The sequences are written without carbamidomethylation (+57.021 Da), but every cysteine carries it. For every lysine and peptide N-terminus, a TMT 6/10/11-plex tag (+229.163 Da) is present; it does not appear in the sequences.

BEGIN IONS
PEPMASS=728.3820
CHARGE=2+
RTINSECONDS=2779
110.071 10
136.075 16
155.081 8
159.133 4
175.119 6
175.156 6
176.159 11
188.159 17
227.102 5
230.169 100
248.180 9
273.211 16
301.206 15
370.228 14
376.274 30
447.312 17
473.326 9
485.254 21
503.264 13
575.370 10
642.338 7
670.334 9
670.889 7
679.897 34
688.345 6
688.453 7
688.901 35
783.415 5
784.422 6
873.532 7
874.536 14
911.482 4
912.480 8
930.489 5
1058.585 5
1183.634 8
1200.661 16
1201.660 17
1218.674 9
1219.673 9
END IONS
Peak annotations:
m/z 230.169: intact tag
m/z 376.274: y1
m/z 485.254: b3-H3PO4
m/z 447.312: y2
m/z 273.211: a1
m/z 301.206: b1
m/z 370.228: b2-H3PO4
m/z 575.370: y3
m/z 670.334: b5-H3PO4
m/z 873.532: y6
m/z 688.453: y4
m/z 783.415: b6-H3PO4
m/z 911.482: b7-H3PO4
First choice: AS[Phospho]DGQLQAK, probability 99%
PTMs: phosphorylation on S2
Mass error: -2.9 ppm
Explained intensity: 46%
Backbone bonds with an ion: 6 of 8
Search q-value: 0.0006
Species: Homo sapiens
Precursor neutral mass: 1454.749 Da
Order not shown by the fragments: S2-D3, G4-Q5

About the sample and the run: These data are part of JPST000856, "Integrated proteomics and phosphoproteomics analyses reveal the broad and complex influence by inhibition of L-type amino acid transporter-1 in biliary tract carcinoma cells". Derived from Homo sapiens. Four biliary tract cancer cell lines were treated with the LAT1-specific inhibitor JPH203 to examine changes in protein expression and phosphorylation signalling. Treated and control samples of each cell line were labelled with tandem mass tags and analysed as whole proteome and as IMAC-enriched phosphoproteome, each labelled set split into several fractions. Protein digestion was performed with trypsin. MS used: Q Exactive.